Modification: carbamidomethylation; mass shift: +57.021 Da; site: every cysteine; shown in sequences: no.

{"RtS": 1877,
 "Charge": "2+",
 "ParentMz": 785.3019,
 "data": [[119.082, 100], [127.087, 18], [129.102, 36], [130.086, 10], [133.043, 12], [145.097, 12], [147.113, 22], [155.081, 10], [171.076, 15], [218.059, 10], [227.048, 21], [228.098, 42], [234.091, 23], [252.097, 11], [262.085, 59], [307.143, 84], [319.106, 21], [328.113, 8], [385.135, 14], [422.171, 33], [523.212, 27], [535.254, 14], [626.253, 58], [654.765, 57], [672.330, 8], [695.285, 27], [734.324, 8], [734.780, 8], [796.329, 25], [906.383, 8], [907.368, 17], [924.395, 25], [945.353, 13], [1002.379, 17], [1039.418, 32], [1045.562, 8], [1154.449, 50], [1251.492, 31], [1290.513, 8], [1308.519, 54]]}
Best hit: TCGPN(+0.98)DQTCLDCK
Confidence: almost certain
Close rivals: -
Formula: C59H96N18O26S3; Calculated monoisotopic mass: 1568.5905 Da; Precursor error: -0.8 ppm; Precursor neutral mass: 1568.589 Da; Order not shown by the fragments: none
Interpreted peaks:
- 307.143: y2
- 262.085: b2
- 626.253: y10^2
- 654.765: y11^2
- 1308.519: y11
- 1154.449: y9
- 129.102: y1-H2O
- 422.171: y3
- 1039.418: y8
- 1251.492: y10
- 695.285: y5
- 924.395: y7
- 796.329: y6
- 234.091: a2
- 147.113: y1
- 319.106: b3
- 127.087: int. GP-CO
- 907.368: y7-NH3
- 385.135: int. GPN(+0.98)D
- 535.254: y4
- 133.043: imm. C(cam)
- 130.086: y1-NH3
- 155.081: int. GP
- 218.059: int. CG
- 328.113: int. PN(+0.98)D
- 1290.513: y11-H2O
- 734.780: y12^2
- 906.383: y7-H2O

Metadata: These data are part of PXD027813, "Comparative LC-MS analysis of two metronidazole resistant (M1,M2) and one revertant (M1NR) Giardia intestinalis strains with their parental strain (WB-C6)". Source organism: Giardia lamblia ATCC 50803. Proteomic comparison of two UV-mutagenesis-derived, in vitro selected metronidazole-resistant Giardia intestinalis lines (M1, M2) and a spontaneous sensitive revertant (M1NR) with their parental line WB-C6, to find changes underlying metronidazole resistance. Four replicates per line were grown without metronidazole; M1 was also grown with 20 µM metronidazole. Experimental condition: material: trophozoite cells; medium: TYI-S-33; strain: WB-C6; genotype: parental, metronidazole sensitive. The sample was digested using trypsin. Run on Q Exactive Plus, fragmented with HCD.